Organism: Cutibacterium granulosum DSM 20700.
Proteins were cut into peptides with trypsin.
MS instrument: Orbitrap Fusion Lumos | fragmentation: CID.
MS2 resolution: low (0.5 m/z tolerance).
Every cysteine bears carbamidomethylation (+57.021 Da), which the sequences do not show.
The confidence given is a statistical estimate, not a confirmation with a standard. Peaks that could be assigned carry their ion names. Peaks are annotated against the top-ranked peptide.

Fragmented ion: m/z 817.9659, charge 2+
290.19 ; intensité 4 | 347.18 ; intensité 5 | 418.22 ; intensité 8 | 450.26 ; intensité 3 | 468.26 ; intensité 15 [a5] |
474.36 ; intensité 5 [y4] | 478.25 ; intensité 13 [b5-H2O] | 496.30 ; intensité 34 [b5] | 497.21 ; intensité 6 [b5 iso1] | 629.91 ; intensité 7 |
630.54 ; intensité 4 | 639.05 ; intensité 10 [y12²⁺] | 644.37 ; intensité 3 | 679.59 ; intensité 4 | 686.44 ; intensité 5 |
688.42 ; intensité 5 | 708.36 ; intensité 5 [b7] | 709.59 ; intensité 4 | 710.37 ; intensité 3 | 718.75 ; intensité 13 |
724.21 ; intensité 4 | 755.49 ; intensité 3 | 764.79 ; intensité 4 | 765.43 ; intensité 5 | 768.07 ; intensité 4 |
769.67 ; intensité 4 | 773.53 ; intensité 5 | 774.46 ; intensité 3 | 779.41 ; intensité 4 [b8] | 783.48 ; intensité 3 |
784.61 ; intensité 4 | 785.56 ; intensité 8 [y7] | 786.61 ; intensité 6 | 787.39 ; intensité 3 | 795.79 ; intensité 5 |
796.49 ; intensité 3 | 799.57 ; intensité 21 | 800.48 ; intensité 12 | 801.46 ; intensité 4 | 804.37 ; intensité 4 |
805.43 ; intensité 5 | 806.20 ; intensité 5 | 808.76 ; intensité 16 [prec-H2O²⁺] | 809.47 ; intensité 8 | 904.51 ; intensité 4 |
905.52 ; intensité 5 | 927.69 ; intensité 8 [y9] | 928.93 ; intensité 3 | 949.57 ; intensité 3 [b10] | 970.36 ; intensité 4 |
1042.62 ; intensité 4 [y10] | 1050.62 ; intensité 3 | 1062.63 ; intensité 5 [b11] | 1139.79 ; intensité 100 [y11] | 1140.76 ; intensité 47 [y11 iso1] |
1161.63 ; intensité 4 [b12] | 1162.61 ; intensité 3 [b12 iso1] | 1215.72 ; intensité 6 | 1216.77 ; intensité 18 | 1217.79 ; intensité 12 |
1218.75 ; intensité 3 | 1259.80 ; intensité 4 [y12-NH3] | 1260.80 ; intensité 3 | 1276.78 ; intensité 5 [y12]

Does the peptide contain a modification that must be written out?
No reportable modification.

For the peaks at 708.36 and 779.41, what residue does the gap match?
They sit 71.05 apart, and that matches alanine (A) (residue mass 71.04).

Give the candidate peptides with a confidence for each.
#1 TSGLHPDAAVLVVTVR, 99%

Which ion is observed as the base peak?
The identity of the m/z 1139.79 peak is y11: the last 11 residues (PDAAVLVVTVR), charge 1+.

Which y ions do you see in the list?
y4, y7, y9, y10, y11 and y12.

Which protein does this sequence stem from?
Formate--tetrahydrofolate ligase (fhs, A0A9X5LTF9), residues 319 to 334.

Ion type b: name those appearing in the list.
b5, b7, b8, b10, b11 and b12.